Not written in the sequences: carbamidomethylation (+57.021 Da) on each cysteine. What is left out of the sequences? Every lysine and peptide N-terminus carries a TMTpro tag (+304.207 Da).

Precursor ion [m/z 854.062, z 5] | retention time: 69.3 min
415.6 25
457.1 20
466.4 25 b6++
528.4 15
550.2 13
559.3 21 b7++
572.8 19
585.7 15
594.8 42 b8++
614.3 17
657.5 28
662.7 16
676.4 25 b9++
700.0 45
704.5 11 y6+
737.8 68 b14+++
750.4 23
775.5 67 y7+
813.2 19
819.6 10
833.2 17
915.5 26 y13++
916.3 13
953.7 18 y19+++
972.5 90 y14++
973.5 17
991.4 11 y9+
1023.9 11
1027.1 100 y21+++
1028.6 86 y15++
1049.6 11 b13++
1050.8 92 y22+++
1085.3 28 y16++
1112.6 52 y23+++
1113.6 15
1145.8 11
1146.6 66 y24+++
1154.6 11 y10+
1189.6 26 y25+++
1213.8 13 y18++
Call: ASTHETWAYGKEQILLQKDYESASLTEVR
Est. probability: 99%
Alternative assignments: n/a
Modifications: only the fixed ones; Explained intensity: 72%; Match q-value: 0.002; Protein: Alpha-actinin-2 (ACTN2, P35609); Neutral mass: 4265.274 Da

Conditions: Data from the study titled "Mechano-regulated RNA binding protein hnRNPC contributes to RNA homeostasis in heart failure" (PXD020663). Sampled organism(s): Homo sapiens. The digesting enzyme was trypsin. Fragmentation was carried out by CID, with Orbitrap Fusion Lumos as the instrument. Fragment m/z values are accurate only to about 0.5.